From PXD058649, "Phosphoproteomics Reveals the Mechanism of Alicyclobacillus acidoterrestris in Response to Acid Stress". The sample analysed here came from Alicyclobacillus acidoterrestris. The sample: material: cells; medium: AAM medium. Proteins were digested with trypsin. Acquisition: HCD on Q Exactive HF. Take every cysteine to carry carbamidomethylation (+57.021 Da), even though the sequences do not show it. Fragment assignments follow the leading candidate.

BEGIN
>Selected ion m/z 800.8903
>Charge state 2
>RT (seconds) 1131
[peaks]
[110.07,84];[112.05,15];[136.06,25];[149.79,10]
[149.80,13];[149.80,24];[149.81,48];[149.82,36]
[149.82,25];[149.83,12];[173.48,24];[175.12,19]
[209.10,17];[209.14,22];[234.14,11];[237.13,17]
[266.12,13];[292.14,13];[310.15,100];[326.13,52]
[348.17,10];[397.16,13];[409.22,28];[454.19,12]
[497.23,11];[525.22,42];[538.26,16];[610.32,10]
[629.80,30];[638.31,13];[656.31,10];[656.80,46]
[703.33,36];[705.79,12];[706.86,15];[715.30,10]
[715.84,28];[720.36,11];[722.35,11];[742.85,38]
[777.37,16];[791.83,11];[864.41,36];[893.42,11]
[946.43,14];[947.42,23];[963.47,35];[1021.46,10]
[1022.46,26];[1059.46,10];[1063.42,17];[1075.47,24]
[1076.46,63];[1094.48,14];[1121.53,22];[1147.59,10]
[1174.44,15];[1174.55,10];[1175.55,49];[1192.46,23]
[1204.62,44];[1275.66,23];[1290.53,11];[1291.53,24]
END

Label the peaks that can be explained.
Imm-H: 110.07
b3: 326.13
y14: 1204.62
b6: 525.22
y8-NH3: 703.33
y10: 864.41
y11: 963.47
y15: 1275.66
y9: 777.37
y16²⁺: 706.86
b7: 638.31
internal GHA: 266.12
b4: 397.16
b5: 454.19
y2: 234.14
y8: 720.36
a6: 497.23
a7: 610.32
y13: 1147.59

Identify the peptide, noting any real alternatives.
MGHAGAIVSGGAGTAESK
Match probability: 0.99